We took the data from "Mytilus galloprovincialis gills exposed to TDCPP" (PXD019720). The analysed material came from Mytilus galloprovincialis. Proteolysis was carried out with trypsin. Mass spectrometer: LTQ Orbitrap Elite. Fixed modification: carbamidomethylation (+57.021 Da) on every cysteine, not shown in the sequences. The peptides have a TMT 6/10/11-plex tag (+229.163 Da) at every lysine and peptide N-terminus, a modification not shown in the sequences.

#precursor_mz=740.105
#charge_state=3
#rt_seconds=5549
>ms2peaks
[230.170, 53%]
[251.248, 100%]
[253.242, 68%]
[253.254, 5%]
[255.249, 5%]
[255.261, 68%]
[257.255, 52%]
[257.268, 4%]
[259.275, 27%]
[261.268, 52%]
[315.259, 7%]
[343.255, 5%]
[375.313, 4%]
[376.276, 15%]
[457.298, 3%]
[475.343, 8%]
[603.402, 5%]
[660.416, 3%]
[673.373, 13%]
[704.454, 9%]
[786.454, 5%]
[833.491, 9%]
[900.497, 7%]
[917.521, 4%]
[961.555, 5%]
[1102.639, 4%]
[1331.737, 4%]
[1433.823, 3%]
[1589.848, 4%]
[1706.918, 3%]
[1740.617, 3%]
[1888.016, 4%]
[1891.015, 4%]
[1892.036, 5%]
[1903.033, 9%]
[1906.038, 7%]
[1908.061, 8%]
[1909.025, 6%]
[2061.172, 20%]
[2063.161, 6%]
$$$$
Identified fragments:
mz,ion
376.276,y1
475.343,y2
603.402,y3
704.454,y4
833.491,y5
961.555,y6
343.255,b1
457.298,b2
673.373,b4
786.454,b5
900.497,b6
315.259,a1
230.170,cleaved tag
Proposed peptides:
#1 LNSELNKQETQVK - 0.90
PTMs: only the fixed ones
Chemical formula: C88[13C]12H171N22[15N]3O30
Calculated mass: 2217.2937 Da
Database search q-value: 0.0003
From protein: MICOS complex subunit MIC60 (MGAL_10B032260, A0A8B6F587)
Protein positions: 306-318
Neutral mass: 2217.293 Da